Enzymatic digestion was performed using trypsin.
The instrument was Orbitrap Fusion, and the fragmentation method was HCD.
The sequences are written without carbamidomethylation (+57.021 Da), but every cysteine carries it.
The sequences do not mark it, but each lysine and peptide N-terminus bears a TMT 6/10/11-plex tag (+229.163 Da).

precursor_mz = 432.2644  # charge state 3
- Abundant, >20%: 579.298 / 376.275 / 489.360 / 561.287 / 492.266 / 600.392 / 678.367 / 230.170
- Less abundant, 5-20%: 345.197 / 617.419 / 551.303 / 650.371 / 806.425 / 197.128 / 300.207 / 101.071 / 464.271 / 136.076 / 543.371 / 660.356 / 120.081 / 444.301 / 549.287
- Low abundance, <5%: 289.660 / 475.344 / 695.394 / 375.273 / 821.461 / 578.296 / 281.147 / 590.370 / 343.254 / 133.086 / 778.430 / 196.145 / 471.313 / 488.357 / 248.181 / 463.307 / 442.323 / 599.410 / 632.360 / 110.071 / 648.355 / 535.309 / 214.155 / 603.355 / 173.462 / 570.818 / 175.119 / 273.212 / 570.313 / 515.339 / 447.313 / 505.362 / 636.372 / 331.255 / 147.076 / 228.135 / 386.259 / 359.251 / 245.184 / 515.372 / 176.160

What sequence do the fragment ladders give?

Precursor: m/z 432.2644; charge: 3+; neutral mass: 1293.771 Da.

In the y series, reading runs from the C-terminus and begins at water plus a proton (19.018):
y1 376.275: +357.257 = K(+229.16)
y2 489.360: +113.085 = L/I
y3 617.419: +128.059 = Q
From the final y ion to the full peptide (MH+): 677.36 = unidentified residues

The b-ion series, read from the N-terminus, with a start of 1.007 (one proton):
b1 345.197: +344.190 = D with the terminal +229.16
b2 492.266: +147.069 = F
b3 579.298: +87.032 = S
b4 678.367: +99.069 = V
b5 806.425: +128.058 = Q
Final b -> MH+ less water: 470.34 = a gap consistent with K(+229.16) + L/I

The peptide that matches is DFSVQIK, with a calculated mass of 1293.770 Da. Note that the steps do not separate L from I.

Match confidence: 95%
Fragment annotation: 101.071 -> imm Q, 120.081 -> imm F, 228.135 -> int(VQ), 230.170 -> tag ion, 245.184 -> y2^2, 345.197 -> b1, 359.251 -> y1-NH3, 376.275 -> y1, 464.271 -> a2, 489.360 -> y2, 492.266 -> b2, 551.303 -> a3, 561.287 -> b3-H2O, 579.298 -> b3, 599.410 -> y3-H2O, 600.392 -> y3-NH3, 617.419 -> y3, 650.371 -> a4, 660.356 -> b4-H2O, 678.367 -> b4, 778.430 -> a5, 806.425 -> b5